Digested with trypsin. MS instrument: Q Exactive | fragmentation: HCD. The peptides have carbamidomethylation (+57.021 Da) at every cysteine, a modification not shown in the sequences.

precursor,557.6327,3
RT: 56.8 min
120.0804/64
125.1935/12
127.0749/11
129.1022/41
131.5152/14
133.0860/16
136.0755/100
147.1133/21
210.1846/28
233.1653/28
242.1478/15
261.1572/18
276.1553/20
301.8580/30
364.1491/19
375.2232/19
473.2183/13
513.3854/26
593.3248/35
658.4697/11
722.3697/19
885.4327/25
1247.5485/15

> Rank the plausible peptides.
* FLIQQGVYEAFVEK	99%

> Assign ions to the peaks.
y1 at 147.1133, y2 at 276.1553, y3 at 375.2232, y5 at 593.3248, y6 at 722.3697, y7 at 885.4327, b2 at 261.1572, y1-H2O at 129.1022, a2 at 233.1653, internal-IQ at 242.1478, internal-YEA at 364.1491, imm F at 120.0804, imm Y at 136.0755

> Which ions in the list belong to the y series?
y1, y2, y3, y5, y6 and y7.